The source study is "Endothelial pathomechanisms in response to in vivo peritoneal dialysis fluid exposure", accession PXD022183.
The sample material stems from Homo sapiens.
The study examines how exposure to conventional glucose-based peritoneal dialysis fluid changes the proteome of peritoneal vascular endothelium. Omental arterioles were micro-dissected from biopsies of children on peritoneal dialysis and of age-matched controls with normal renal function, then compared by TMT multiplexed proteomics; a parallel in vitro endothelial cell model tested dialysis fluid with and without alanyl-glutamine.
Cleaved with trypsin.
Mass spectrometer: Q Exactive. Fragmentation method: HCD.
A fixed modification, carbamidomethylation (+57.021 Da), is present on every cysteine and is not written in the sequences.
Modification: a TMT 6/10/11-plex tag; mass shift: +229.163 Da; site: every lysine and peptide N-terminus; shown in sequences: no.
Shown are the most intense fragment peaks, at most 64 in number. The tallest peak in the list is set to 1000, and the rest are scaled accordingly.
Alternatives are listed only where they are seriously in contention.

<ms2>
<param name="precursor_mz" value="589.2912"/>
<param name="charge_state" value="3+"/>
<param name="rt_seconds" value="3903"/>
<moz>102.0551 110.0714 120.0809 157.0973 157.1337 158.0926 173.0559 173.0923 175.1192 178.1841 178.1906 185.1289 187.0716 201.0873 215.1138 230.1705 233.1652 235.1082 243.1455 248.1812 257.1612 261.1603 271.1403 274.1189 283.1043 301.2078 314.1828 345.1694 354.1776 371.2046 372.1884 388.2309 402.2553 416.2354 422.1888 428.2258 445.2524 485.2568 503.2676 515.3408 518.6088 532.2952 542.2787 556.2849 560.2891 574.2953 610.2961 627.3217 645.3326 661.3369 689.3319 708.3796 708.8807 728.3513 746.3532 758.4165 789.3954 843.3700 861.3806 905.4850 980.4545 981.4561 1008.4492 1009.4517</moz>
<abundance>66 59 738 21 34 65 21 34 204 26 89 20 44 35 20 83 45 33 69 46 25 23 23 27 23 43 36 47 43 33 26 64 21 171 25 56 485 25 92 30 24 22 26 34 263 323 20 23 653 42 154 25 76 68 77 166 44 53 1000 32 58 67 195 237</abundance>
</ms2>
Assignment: ADSGEGDFLAEGGGVR 99%
Monoisotopic mass: 1764.8481 Da
Matched intensity: 88%
Bond coverage: 13 of 15
Protein's organism: Homo sapiens
Cleavage: one end was not made by the enzyme
Order not shown by the fragments: G13-V15
Peak assignments: 175.1192 = y1+, 388.2309 = y4+, 445.2524 = y5+, 574.2953 = y6+, 645.3326 = y7+, 758.4165 = y8+, 905.4850 = y9+, 301.2078 = b1+, 416.2354 = b2+, 503.2676 = b3+, 560.2891 = b4+, 689.3319 = b5+, 746.3532 = b6+, 861.3806 = b7+, 1008.4492 = b8+, 158.0926 = y1-NH3+, 257.1612 = y2-NH3+, 314.1828 = y3-NH3+, 371.2046 = y4-NH3+, 428.2258 = y5-NH3+, 556.2849 = y6-H2O+, 627.3217 = y7-H2O+, 485.2568 = b3-H2O+, 542.2787 = b4-H2O+, 843.3700 = b7-H2O+, 532.2952 = a4+, 661.3369 = a5+, 980.4545 = a8+, 157.0973 = internal GV, 157.1337 = internal LA-CO, 173.0559 = internal GD, 173.0923 = internal AE-CO, 185.1289 = internal LA, 187.0716 = internal GE, 201.0873 = internal AE, 233.1652 = internal FL-CO, 261.1603 = internal FL, 271.1403 = internal GGGV, 102.0551 = imm(E), 120.0809 = imm(F), 230.1705 = whole tag, 981.4561 = a8+ M+1, 1009.4517 = b8+ M+1